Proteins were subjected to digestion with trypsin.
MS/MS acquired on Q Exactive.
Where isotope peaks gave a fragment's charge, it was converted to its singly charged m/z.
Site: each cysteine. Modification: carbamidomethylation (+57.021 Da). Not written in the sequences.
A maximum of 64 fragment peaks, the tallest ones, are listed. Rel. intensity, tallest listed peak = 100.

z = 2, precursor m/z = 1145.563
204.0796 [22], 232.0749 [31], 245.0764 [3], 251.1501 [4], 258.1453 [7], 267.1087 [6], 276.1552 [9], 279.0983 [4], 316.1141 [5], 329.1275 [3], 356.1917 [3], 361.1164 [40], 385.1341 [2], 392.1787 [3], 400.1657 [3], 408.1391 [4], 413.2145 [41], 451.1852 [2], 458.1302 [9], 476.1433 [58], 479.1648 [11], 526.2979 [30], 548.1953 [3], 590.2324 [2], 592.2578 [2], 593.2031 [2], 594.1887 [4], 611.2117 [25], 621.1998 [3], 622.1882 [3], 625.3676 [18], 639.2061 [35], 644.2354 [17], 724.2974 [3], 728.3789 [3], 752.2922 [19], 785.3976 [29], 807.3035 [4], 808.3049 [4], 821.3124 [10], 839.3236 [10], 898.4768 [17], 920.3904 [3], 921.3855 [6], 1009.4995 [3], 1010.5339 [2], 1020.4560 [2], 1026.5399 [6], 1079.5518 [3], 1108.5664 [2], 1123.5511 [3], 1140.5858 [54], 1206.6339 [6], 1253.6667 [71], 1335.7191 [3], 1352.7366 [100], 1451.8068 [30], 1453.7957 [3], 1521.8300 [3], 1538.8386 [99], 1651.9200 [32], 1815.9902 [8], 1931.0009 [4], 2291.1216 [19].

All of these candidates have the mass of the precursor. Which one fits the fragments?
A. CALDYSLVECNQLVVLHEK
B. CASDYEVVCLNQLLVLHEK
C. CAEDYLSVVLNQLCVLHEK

The answer is CAEDYLSVVLNQLCVLHEK, option C.

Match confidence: 99%
Fragment assignments:
a2: 204.0796
b2: 232.0749
int. ED: 245.0764
int. LH: 251.1501
y2-H2O: 258.1453
int. HE: 267.1087
y2: 276.1552
int. DY: 279.0983
int. AED: 316.1141
int. LNQ: 356.1917
b3: 361.1164
int. DYL: 392.1787
int. EDY: 408.1391
y3: 413.2145
b4-H2O: 458.1302
b4: 476.1433
y4: 526.2979
a5: 611.2117
b5-H2O: 621.1998
y5: 625.3676
b5: 639.2061
a6: 724.2974
b6: 752.2922
y6: 785.3976
b7-H2O: 821.3124
b7: 839.3236
y7: 898.4768
b8-H2O: 920.3904
y8: 1026.5399
y9-NH3: 1123.5511
y9: 1140.5858
y10: 1253.6667
y11-NH3: 1335.7191
y11: 1352.7366
y12: 1451.8068
y13: 1538.8386
y14: 1651.9200